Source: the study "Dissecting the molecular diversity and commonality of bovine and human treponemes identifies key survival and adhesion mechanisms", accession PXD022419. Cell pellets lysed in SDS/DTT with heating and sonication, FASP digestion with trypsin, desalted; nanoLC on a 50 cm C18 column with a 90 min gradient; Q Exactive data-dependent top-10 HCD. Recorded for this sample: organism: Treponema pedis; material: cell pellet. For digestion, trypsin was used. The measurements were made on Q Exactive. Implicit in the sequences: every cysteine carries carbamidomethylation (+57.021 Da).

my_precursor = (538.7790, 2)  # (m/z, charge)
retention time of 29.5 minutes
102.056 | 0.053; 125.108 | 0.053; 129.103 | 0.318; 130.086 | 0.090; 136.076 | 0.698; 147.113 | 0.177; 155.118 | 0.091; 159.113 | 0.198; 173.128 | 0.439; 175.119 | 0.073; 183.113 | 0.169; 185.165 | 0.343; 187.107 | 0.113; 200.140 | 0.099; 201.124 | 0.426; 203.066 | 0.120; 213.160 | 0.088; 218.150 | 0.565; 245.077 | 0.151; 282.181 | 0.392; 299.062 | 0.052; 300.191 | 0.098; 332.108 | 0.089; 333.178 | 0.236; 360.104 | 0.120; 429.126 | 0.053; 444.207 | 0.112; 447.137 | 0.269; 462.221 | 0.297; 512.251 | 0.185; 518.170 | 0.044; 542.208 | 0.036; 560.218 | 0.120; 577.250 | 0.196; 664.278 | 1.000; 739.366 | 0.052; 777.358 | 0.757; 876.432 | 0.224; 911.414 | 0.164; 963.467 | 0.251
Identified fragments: y1 +K (147.113), y2 +A (218.150), y3 +D (333.178), y4 +E (462.221), y5 +D (577.250), y6 +S (664.278), y7 +I (777.358), y8 +V (876.432), y9 +S (963.467), b2 +LS (201.124), b3 +V (300.191), y1-H2O (129.103), y1-NH3 (130.086), y2-H2O (200.140), y4-H2O (444.207), y5-NH3 (560.218), b2-H2O (183.113), b3-H2O (282.181), a2 (173.128), internal SV-CO (159.113), internal VI-CO (185.165), internal SV (187.107), internal SD (203.066), internal VI (213.160), internal DE (245.077), internal SDE (332.108), internal DED (360.104), internal SDED (447.137), E immonium (102.056)
Candidate sequences:
- LSVISDEDAK (confidence 0.99)
Modified residues: none
Chemical formula: C45H77N11O19
Calculated monoisotopic mass: 1075.5397 Da
Error: +3.5 ppm
Share of listed intensity explained: 83%
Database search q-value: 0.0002